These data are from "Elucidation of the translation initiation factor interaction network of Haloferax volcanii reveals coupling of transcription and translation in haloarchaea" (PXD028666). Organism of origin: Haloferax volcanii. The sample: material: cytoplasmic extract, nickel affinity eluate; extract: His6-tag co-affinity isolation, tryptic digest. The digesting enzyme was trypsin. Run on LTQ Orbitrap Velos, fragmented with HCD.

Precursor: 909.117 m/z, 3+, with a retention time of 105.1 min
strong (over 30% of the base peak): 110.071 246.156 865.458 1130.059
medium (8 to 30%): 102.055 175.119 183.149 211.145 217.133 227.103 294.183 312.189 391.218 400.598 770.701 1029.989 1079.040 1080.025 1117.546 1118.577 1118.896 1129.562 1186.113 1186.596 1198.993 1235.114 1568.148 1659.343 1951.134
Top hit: AGEPLTVTD(-18.01)EGREWTVHPFLFDAR
ID confidence: long shot
Competing matches: AGEPLTVT(-18.01)DEGREWTVHPFLFDAR [long shot]; AGEPLTVTDEGREWT(-18.01)VHPFLFDAR [long shot]; AGEPLTVTDEGRE(-18.01)WTVHPFLFDAR [long shot]
The fragments leave the site open.
Fragment matches (best match): y1 at 175.119; y2 at 246.156; y7 at 865.458; y18^2 at 1079.040; y19^2 at 1129.562; y20^2 at 1186.113; PL-CO internal at 183.149; PL internal at 211.145; EP internal at 227.103; E immonium at 102.055; H immonium at 110.071